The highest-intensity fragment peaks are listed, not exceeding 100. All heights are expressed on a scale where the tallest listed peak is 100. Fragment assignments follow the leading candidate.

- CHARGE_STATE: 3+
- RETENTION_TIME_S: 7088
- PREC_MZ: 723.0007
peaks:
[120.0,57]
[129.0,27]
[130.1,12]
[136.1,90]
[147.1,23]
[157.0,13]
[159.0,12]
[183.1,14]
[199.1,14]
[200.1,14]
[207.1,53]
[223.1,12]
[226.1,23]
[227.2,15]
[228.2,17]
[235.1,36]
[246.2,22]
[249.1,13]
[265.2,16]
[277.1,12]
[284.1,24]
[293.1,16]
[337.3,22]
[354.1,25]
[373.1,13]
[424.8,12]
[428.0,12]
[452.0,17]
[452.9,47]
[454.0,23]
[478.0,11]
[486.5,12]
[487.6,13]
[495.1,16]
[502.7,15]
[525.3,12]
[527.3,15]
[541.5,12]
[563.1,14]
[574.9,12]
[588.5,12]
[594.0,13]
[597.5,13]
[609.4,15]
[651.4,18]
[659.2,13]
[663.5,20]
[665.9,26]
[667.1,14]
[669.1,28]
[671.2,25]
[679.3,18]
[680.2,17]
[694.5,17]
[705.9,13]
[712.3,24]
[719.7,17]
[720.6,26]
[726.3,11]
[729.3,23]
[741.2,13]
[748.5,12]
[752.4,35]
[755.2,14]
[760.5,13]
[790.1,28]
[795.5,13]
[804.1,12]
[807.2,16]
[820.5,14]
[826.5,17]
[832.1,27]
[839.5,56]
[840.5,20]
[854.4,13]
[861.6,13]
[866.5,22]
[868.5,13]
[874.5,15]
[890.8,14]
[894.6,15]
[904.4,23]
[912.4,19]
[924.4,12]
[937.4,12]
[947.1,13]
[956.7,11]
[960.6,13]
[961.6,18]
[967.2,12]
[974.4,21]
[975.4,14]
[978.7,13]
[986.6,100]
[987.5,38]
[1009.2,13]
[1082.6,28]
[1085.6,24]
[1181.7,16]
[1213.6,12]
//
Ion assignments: 120.0 imm F, 136.1 imm Y, 147.1 y1, 207.1 a2, 228.2 y2-18, 235.1 b2, 246.2 y2, 527.3 b4, 651.4 y5, 712.3 b6-17, 729.3 b6, 752.4 y6, 826.5 b7, 839.5 y7, 840.5 y7 iso1, 937.4 b8-17, 961.6 b16^2, 967.2 y16^2, 986.6 y8, 987.5 y8 iso1, 1085.6 y9, 1213.6 y10
Best hit: AYYEN(+0.98)SPQQVFSTEFEVK
Confidence: strong
Modifications: deamidation on N5 | Cleavages seen: 12 of 17 | Source protein: Complement C3 (C3, P01024) | Protein's organism: Homo sapiens | Stretches of unproven order: A1-Y2, Y3-E4, N5-S6, E14-E16

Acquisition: The sample was obtained from Homo sapiens. Experimental condition: material: neuron-derived exosomes from blood plasma; clinical group: Parkinson disease; extract: L1CAM immunocapture, S-trap tryptic digest. Digestion protease: trypsin. Run on Orbitrap Fusion, fragmented with HCD. Fragment masses are of low resolution, good to about 0.5 m/z.